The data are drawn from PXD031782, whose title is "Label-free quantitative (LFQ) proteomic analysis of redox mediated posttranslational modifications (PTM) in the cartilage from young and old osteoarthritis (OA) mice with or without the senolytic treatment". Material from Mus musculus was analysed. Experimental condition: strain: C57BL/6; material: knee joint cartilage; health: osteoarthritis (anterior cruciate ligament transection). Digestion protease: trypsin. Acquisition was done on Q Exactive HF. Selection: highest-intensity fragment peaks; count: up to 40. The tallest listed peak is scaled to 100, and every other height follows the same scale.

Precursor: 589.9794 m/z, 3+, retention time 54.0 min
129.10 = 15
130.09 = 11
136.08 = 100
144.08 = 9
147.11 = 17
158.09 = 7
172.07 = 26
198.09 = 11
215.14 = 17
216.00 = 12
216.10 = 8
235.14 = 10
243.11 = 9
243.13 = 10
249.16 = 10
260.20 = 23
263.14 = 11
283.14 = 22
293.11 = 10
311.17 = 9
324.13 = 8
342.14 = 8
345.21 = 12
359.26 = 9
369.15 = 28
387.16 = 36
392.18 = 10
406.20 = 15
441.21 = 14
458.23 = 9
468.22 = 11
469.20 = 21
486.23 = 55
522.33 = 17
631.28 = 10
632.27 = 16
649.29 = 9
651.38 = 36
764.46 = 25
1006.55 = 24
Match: (cam)-GGSQVYIGNALEYVLK, 70%
Precursor neutral mass: 1766.916 Da
What each peak is: 147.11 (y1) | 260.20 (y2) | 359.26 (y3) | 522.33 (y4) | 651.38 (y5) | 764.46 (y6) | 1006.55 (y9) | 172.07 (b2) | 387.16 (b4) | 486.23 (b5) | 649.29 (b6) | 129.10 (y1-H2O) | 130.09 (y1-NH3) | 369.15 (b4-H2O) | 468.22 (b5-H2O) | 469.20 (b5-NH3) | 631.28 (b6-H2O) | 632.27 (b6-NH3) | 144.08 (a2) | 458.23 (a5) | 198.09 (internal-SQ-H2O) | 215.14 (internal-LE-CO) | 216.10 (internal-SQ) | 235.14 (internal-VY-CO) | 243.11 (internal-GNA) | 243.13 (internal-LE) | 263.14 (internal-VY) | 293.11 (internal-EY) | 392.18 (internal-EYV) | 406.20 (internal-LEY) | 136.08 (imm(Y))